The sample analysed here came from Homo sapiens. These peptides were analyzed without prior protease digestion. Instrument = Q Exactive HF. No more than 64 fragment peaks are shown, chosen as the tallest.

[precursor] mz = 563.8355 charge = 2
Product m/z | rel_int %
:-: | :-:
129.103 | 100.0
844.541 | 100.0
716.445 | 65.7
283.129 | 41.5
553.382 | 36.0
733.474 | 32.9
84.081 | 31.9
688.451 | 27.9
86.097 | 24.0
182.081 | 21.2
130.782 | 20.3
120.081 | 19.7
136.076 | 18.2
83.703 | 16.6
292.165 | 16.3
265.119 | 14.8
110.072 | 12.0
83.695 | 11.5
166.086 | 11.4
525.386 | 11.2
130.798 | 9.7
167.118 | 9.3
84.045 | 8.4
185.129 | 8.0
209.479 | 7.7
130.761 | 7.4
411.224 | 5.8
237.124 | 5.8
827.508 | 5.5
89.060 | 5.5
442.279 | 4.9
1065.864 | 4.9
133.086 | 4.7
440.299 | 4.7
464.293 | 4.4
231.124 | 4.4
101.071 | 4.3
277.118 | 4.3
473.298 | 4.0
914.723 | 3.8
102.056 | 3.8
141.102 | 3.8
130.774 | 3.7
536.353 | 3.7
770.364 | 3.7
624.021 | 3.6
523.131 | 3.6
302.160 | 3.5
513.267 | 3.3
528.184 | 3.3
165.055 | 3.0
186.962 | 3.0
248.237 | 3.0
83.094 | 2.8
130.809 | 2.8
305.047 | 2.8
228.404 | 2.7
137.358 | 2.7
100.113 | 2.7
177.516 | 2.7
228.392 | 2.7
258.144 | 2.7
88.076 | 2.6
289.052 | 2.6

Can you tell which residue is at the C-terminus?
That is tyrosine (Y).

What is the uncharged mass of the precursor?
In daltons, 1125.656, from (m/z − 1.00728) × 2.

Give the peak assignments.
84.081 (imm. K-NH3) | 86.097 (imm. L/I) | 136.076 (imm. Y) | 182.081 (y1) | 265.119 (y2-H2O) | 283.129 (y2) | 292.165 (YK internal) | 411.224 (y3) | 440.299 (b4) | 464.293 (b8-H2O++) | 473.298 (b8++) | 525.386 (a5) | 536.353 (b5-NH3) | 553.382 (b5) | 688.451 (a6) | 716.445 (b6) | 827.508 (b7-NH3) | 844.541 (b7)

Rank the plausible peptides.
RLIGIYKTY
Confidence: high, 99%

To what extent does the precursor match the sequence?
The expected m/z is 563.8346, making the error +1.6 ppm.

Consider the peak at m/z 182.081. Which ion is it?
The ion observed at m/z 182.081 is y1. It represents the last residue (Y), charge 1+.